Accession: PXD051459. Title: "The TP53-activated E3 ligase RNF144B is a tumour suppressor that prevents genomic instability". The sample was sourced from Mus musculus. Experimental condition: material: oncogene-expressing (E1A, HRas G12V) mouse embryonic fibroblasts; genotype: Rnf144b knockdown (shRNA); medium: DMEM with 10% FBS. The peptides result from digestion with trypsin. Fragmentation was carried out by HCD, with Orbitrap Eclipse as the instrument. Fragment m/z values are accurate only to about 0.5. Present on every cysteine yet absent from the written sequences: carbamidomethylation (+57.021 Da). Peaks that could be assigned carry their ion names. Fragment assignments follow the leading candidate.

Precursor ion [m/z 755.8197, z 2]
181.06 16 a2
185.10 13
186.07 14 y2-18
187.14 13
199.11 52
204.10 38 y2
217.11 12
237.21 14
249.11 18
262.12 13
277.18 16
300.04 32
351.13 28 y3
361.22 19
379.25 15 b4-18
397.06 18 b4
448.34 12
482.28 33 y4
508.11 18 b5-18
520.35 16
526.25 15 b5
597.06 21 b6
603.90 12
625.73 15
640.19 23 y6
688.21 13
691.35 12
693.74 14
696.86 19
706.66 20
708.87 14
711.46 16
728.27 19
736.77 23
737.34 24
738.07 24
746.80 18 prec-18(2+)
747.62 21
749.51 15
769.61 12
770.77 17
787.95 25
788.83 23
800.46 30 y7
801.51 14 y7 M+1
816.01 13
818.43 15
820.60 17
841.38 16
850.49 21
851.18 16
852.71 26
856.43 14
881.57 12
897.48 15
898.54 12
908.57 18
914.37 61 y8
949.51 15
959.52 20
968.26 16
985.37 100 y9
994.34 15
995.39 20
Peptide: [Gln->pyro-Glu]-QPTSEANCSAMFGK
Estimated probability: 99%
Modified residues: cyclisation to pyroglutamate on the N-terminus | Molecular formula: C62H95N17O23S2 | Precursor mass error: +1.3 ppm | Cleavages seen: 8 of 13 | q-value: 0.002 | From protein: Sister chromatid cohesion protein PDS5 homolog A (Pds5a, Q6A026) | Organism: Mus musculus | Observed mass: 1509.625 Da